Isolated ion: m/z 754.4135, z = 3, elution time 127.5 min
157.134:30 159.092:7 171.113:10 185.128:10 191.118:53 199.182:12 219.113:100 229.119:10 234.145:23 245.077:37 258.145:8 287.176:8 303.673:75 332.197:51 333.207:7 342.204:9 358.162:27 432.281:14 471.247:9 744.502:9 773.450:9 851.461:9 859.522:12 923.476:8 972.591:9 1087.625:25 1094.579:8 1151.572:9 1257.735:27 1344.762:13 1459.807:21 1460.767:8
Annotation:
m/z 234.145: y2 +SK
m/z 333.207: y3 +V
m/z 432.281: y4 +V
m/z 744.502: y7 +ALK
m/z 859.522: y8 +D
m/z 972.591: y9 +I
m/z 1087.625: y10 +D
m/z 1257.735: y12 +GL
m/z 1344.762: y13 +S
m/z 1459.807: y14 +D
m/z 851.461: y16++ +EI
m/z 219.113: b2 +FA
m/z 332.197: b3 +L
m/z 191.118: a2
m/z 157.134: int(AL-CO)
m/z 171.113: int(GL)
m/z 185.128: int(AL)
m/z 229.119: int(LD)
m/z 245.077: int(DE)
m/z 258.145: int(SGL)
m/z 342.204: int(LLD)
m/z 358.162: int(LDE)
m/z 471.247: int(LLDE)
Top hit: FALLDEIDSGLDIDALKVVSK, probability 0.99
Molecular formula: C102H169N23O34 | Theoretical neutral mass: 2260.2202 Da | Explained intensity: 78% | Backbone bonds with an ion: 13 of 20 | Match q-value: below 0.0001 | From protein: Fe-S cluster assembly ATPase SufC (sufC, A0AAX1K0V3) | Location: 166-186 | Stretches of unproven order: F1-A2, L4-D5, E6-I7, G10-L11, A15-K17, S20-K21

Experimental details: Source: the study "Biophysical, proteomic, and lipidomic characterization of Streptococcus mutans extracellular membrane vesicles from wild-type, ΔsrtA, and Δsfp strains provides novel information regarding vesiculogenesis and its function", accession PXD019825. Sample species: Streptococcus mutans serotype C. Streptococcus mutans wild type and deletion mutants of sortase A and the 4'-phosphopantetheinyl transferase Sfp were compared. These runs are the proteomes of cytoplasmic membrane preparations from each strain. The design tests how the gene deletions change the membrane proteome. Experimental condition: material: cytoplasmic membrane; medium: Terleckyj defined medium; genotype: wild type. Cleavage enzyme: trypsin. MS used: Q Exactive HF.